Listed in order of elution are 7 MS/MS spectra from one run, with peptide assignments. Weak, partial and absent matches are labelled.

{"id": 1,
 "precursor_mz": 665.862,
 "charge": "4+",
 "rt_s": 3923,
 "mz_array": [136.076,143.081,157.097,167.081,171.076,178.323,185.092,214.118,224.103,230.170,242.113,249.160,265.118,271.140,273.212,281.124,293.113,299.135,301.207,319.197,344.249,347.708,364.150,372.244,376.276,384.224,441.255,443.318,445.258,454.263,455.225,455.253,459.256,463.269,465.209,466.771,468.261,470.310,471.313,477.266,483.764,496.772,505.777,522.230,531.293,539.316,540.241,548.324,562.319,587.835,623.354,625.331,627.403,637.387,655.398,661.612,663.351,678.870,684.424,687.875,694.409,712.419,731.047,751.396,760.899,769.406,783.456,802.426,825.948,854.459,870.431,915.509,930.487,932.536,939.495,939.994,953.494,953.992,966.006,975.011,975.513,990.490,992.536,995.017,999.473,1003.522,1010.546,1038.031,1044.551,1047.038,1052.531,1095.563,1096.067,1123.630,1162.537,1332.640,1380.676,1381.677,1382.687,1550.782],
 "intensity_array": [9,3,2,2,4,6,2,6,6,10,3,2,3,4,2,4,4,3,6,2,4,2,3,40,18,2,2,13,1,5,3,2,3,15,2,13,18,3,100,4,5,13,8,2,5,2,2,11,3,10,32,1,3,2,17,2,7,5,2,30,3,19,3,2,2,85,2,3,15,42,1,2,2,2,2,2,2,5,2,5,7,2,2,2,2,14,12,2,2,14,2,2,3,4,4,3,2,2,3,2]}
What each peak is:
mz,ion
376.276,y1+ +K(tmt)
548.324,y3+ +GD
663.351,y4+ +D
932.536,y6+ +LR
466.771,y6++
531.293,y7++ +E
587.835,y8++ +L
623.354,y9++ +A
687.875,y10++ +E
769.406,y11++ +Y
825.948,y12++ +I
854.459,y13++ +G
939.495,y15++ +S(-h2o)T
975.011,y16++ +A
1003.522,y17++ +G
1047.038,y18++ +S
1095.563,y19++ +P
301.207,b1+ +(tmt)-A
372.244,b2+ +A
471.313,b3+ +V
655.398,b5+ +PS
712.419,b6+ +G
783.456,b7+ +A
1010.546,b10+ +S(-h2o)TG
1123.630,b11+ +I
802.426,y5-NH3+
915.509,y6-NH3+
1044.551,y7-NH3+
678.870,y10-H2O++
760.899,y11-NH3++
930.487,y15-H2O++
966.006,y16-H2O++
995.017,y17-NH3++
1038.031,y18-H2O++
637.387,b5-H2O+
694.409,b6-H2O+
992.536,b10-H2O+
273.212,a1+
344.249,a2+
443.318,a3+
627.403,a5+
684.424,a6+
661.612,parent-NH3++++
143.081,S(-h2o)T-CO internal
157.097,PS-CO internal
167.081,PS-H2O internal
171.076,S(-h2o)T internal
185.092,PS internal
224.103,PSG-H2O internal
242.113,PSG internal
265.118,YE-CO internal
293.113,YE internal
299.135,GAS(-h2o)T internal
364.150,YEA internal
136.076,immonium Y
230.170,tag ion
939.994,y15++ M+1
975.513,y16++ M+1
1096.067,y19++ M+1
Proposed sequence: (tmt)-AAVPSGAS(-h2o)TGIYEALELRDGDK(tmt)
Chance of being right: 60%
Competing matches: (tmt)-AAVPSGAST(-h2o)GIYEALELRDGDK(tmt) - 25%
Too few site-determining ions to place the modification firmly.

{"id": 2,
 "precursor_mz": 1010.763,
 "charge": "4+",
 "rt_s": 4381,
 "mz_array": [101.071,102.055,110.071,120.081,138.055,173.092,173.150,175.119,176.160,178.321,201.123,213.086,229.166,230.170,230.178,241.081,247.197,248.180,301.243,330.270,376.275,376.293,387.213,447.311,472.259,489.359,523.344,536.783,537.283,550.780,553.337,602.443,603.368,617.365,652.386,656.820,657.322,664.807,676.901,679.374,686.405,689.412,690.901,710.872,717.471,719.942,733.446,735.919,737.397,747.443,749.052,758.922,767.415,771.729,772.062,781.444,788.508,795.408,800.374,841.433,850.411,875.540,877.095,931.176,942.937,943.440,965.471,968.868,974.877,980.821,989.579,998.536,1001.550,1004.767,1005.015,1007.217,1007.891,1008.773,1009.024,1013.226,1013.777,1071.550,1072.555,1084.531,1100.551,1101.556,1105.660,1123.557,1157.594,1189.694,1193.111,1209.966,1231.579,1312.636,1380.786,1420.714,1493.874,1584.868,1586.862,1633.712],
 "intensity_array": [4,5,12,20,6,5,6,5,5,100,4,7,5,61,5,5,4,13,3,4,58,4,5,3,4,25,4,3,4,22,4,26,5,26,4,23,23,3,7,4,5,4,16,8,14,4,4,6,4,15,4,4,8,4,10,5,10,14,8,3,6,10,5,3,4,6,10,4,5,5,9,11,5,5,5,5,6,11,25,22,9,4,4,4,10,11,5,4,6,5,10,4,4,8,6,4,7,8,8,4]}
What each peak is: no assignments
Proposed sequence: not identified

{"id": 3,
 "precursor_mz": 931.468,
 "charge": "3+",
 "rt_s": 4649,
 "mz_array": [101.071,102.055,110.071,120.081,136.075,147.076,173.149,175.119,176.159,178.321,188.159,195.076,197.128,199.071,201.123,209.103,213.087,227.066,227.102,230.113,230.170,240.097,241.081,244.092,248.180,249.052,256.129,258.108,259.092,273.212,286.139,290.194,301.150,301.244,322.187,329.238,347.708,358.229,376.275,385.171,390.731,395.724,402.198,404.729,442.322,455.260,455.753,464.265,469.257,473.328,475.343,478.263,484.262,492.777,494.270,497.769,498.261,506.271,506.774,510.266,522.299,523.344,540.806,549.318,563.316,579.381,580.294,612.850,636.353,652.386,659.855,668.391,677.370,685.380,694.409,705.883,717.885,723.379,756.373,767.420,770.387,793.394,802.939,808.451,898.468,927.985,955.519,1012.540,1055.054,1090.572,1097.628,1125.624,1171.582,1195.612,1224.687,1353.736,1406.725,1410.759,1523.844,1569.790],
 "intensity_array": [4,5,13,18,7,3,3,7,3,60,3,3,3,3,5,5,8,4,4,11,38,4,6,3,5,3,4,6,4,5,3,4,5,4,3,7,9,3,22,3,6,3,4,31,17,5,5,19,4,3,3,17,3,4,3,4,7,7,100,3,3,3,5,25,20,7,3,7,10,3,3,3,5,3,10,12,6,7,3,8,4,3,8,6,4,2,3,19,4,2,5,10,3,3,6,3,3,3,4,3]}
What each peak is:
mz,ion
147.076,y1+ +Q
329.238,b1+ +(tmt)-V
442.322,b2+ +I
579.381,b3+ +H
290.194,b3++
694.409,b4+ +D
347.708,b4++
808.451,b5+ +N
404.729,b5++
955.519,b6+ +F
478.263,b6++
1012.540,b7+ +G
506.774,b7++
1125.624,b8+ +I
563.316,b8++
1224.687,b9+ +V
612.850,b9++
1353.736,b10+ +E
677.370,b10++
1410.759,b11+ +G
705.883,b11++
1523.844,b12+ +L
1055.054,b17++
1090.572,b18++ +A
230.113,y2-H3PO4+
301.150,y3-H3PO4+
402.198,y4-H3PO4+
723.379,y7-H3PO4+
1171.582,y11-H3PO4+
1569.790,y15-H3PO4+
395.724,b5-H2O++
469.257,b6-H2O++
497.769,b7-H2O++
498.261,b7-NH3++
927.985,b15-H2O++
301.244,a1+
1097.628,a8+
201.123,TV internal
209.103,HA internal
286.139,VEG internal
322.187,HAI internal
101.071,immonium Q
102.055,immonium E
110.071,immonium H
120.081,immonium F
230.170,tag ion
Proposed sequence: (tmt)-VIHDNFGIVEGLM(ox)TTVHAITAT(ph)Q
Chance of being right: 85%
Competing matches: (tmt)-VIHDNFGIVEGLM(ox)TTVHAIT(ph)ATQ - 15%
Too few site-determining ions to place the modification firmly.
Explained intensity: 58%; Stretches of unproven order: M13-H17, I19-T22

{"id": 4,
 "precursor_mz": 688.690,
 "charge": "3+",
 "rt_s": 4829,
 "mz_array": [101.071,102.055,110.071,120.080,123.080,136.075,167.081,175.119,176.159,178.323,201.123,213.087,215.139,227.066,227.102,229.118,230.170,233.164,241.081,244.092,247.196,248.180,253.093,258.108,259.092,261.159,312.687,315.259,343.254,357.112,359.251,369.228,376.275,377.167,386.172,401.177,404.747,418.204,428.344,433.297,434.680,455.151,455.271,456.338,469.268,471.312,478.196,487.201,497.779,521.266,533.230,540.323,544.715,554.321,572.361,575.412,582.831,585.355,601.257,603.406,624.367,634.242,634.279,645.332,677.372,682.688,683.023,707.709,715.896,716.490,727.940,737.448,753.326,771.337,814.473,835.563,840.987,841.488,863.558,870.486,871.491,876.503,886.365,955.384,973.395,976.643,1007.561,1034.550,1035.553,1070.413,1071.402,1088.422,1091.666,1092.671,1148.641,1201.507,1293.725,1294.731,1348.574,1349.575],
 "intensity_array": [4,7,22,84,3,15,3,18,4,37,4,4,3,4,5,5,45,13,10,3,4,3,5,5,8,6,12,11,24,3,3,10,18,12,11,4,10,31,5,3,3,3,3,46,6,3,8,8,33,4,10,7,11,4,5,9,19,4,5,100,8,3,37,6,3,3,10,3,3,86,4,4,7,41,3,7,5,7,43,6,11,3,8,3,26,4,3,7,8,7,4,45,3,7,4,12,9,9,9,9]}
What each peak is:
mz,ion
175.119,y1+ +R
418.204,y3+ +NQ(deam)
533.230,y4+ +D
634.279,y5+ +T
771.337,y6+ +H
386.172,y6++
886.365,y7+ +D
973.395,y8+ +S
487.201,y8++
1088.422,y9+ +D
544.715,y9++
1201.507,y10+ +I
601.257,y10++
1348.574,y11+ +F
343.254,b1+ +(tmt)-I
456.338,b2+ +L
603.406,b3+ +F
716.490,b4+ +I
863.558,b5+ +F
976.643,b6+ +I
1091.666,b7+ +D
1293.725,b9+ +SD
715.896,b10++ +H
401.177,y3-NH3+
753.326,y6-H2O+
377.167,y6-H2O++
434.680,y7-H2O++
955.384,y8-H2O+
478.196,y8-H2O++
1070.413,y9-H2O+
1071.402,y9-NH3+
315.259,a1+
428.344,a2+
575.412,a3+
835.563,a5+
682.688,parent-H2O+++
201.123,ID-CO internal
229.118,ID internal
233.164,LF-CO internal
244.092,NQ(deam) internal
253.093,DH internal
261.159,LF internal
455.151,DSDH internal
110.071,immonium H
120.080,immonium F
230.170,tag ion
1294.731,b9+ M+1
1349.575,y11+ M+1
Proposed sequence: (tmt)-ILFIFIDSDHTDNQ(deam)R
Chance of being right: 95%
Competing matches: (tmt)-ILFIFIDSDHTDN(deam)QR - 5%
Too few site-determining ions to place the modification firmly.
Explained intensity: 70%; Protein's organism: Mus musculus; Stretches of unproven order: N13-Q14

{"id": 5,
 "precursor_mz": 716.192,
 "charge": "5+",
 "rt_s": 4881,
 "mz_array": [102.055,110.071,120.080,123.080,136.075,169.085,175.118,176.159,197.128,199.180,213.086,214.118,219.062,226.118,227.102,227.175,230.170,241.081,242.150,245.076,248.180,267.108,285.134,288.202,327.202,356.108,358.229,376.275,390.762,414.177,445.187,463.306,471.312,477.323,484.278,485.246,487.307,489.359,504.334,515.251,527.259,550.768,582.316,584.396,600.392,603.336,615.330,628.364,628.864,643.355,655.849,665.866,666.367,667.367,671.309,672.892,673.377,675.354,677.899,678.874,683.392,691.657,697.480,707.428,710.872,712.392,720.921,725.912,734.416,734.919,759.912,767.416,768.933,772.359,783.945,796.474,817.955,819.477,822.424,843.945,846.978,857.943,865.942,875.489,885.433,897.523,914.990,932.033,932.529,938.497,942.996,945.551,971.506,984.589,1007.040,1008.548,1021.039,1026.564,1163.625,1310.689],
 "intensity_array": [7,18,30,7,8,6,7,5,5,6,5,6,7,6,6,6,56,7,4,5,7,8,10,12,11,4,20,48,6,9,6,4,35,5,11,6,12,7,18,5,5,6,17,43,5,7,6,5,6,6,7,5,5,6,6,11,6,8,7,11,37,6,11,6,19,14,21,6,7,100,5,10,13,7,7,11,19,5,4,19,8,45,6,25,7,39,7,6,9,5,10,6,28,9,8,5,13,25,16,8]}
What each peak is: no assignments
Proposed sequence: no peptide assigned

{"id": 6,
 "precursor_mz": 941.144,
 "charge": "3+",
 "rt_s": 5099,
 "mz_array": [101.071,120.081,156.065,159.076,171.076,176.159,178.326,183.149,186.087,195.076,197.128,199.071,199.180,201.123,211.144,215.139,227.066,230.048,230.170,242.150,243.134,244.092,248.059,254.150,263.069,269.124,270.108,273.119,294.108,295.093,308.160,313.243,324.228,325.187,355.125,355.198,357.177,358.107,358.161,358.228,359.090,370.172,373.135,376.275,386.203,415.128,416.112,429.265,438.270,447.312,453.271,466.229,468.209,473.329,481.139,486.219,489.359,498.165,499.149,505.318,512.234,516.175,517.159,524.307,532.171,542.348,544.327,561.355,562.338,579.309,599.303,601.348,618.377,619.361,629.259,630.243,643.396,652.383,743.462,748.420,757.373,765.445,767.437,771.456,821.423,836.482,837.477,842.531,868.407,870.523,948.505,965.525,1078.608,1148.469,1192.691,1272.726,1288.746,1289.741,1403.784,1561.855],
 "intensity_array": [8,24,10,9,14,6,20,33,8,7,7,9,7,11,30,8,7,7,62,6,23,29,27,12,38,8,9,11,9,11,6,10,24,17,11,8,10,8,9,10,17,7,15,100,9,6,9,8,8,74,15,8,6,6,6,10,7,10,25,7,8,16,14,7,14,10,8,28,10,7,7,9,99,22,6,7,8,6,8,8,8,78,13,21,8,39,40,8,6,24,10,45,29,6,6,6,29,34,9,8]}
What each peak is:
mz,ion
376.275,y1+ +K(tmt)
447.312,y2+ +A
561.355,y3+ +N
618.377,y4+ +G
765.445,y5+ +F
836.482,y6+ +A
965.525,y7+ +E
1078.608,y8+ +L
1288.746,y10+ +PL
468.209,b2+ +(tmt)-GT(ph)
544.327,y3-NH3+
601.348,y4-NH3+
748.420,y5-NH3+
948.505,y7-NH3+
324.228,PLL internal
325.187,NPL internal
355.125,EDQ-H2O internal
357.177,DQI internal
358.161,LED internal
373.135,EDQ internal
438.270,NPLL internal
453.271,PLLE internal
486.219,LEDQ internal
524.307,PLLEA internal
101.071,immonium Q
120.081,immonium F
230.170,tag ion
1289.741,y10+ M+1
Proposed sequence: (tmt)-GT(ph)LEDQIIS(ph)ANPLLEAFGNAK(tmt) as its M+2 isotope
Chance of being right: 90%
Competing matches: (tmt)-GT(ph)LEDQIIS(ph)AN(deam)PLLEAFGNAK(tmt) as its M+1 isotope - 5%
The 1 Da shift has two readings: isotope or deamidation.
Explained intensity: 49%; Stretches of unproven order: G1-T2, L3-N11, P12-L13

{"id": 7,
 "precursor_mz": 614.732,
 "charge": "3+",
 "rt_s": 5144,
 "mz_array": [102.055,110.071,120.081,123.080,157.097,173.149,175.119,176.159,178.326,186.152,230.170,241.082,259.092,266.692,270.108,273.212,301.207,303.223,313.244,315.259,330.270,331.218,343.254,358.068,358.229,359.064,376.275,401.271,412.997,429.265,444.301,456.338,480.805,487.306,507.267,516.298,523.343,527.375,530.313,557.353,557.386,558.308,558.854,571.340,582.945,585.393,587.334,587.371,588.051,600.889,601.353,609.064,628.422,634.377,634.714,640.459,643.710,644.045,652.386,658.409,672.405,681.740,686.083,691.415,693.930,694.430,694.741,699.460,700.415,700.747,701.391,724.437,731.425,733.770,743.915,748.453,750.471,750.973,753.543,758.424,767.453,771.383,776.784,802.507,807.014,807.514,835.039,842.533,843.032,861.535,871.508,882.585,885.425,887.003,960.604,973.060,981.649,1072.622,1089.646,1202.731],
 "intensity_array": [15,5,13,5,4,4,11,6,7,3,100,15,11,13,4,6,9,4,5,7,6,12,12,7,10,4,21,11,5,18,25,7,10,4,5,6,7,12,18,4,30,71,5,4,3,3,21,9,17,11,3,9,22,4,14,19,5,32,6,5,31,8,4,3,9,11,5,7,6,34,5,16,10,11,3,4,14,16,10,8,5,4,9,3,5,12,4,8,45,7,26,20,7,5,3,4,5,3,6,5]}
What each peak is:
mz,ion
175.119,y1+ +R
266.692,y2++ +K(tmt)
748.453,y4+ +SQ(deam)
861.535,y5+ +L
960.604,y6+ +V
480.805,y6++
1089.646,y7+ +E
1202.731,y8+ +L
658.409,y9++ +L
693.930,y10++ +A
750.471,y11++ +I
343.254,b1+ +(tmt)-L
456.338,b2+ +I
527.375,b3+ +A
640.459,b4+ +L
753.543,b5+ +L
882.585,b6+ +E
981.649,b7+ +V
731.425,y4-NH3+
1072.622,y7-NH3+
315.259,a1+
102.055,immonium E
230.170,tag ion
694.430,y10++ M+1
750.973,y11++ M+1
Proposed sequence: (tmt)-LIALLEVLSQ(deam)K(tmt)R
Chance of being right: 98%
Explained intensity: 29%; Stretches of unproven order: S9-Q10

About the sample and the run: The specimen is from Mus musculus. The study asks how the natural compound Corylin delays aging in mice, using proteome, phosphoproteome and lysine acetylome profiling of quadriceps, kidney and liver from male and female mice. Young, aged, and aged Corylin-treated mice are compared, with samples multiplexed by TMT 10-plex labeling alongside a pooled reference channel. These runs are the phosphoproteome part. The sample: strain: C57BL/6J; material: quadriceps muscle; extract: TiO2 phosphopeptide enrichment (acetyl-lysine flow-through); sex: female; mixed groups: young, aged, aged + Corylin, pooled reference. Proteolysis: trypsin. Measurements were performed with Orbitrap Fusion Lumos as the instrument.